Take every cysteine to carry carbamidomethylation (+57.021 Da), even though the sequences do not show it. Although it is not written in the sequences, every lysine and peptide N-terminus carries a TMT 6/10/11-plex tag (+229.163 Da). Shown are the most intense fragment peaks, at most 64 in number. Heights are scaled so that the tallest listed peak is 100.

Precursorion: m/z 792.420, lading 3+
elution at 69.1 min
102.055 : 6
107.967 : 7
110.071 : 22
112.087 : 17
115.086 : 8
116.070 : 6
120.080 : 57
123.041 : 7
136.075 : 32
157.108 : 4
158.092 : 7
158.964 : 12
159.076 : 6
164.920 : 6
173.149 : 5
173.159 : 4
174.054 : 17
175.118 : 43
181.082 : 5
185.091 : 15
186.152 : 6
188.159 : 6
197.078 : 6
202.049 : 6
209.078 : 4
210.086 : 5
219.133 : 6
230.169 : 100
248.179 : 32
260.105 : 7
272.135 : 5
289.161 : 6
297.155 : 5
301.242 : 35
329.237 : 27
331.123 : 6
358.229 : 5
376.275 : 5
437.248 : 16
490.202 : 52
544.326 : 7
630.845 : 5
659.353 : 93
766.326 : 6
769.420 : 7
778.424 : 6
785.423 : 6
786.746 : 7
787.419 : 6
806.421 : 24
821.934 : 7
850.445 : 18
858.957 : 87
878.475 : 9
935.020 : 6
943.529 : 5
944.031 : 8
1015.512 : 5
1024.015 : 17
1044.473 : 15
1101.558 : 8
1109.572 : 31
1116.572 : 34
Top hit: VSQDFPSIRPQASLIW[+31.9898]NR
Chance of being right: 90%
Theoretical neutral mass: 2374.2596 Da
Intensity explained: 68%
Cleavages seen: 11 of 17
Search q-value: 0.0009
Protein: GRB2-associated-binding protein 3 (Gab3, Q8BSM5)
Residues: 243-260
Organism: Mus musculus
Assigned peaks: 112.087 imm. R-NH3; 120.080 imm. F; 157.108 y1-H2O; 158.092 y1-NH3; 159.076 AS internal; 175.118 y1; 185.091 PS internal; 230.169 cleaved tag; 272.135 y2-NH3; 289.161 y2; 297.155 PQA internal; 301.242 a1; 329.237 b1; 331.123 SQD internal; 490.202 y3-NH3; 544.326 b3; 659.353 b4; 769.420 b12-H2O++; 778.424 b12++; 785.423 y13++; 786.746 prec-NH3+++; 806.421 b5; 821.934 b13++; 850.445 y14-NH3++; 858.957 y14++; 878.475 b14++; 935.020 b15++; 1024.015 y17++; 1116.572 y9

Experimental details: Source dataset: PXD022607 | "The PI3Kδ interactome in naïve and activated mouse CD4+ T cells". Derived from Mus musculus. The sample: material: CD4+ T cell blasts; extract: streptavidin affinity purification; mixed: p110δ-AviTag vs control pull-down, unstimulated vs TCR-stimulated. Digestion was done with trypsin. Fragment spectra were generated by HCD and measured on Q Exactive Plus.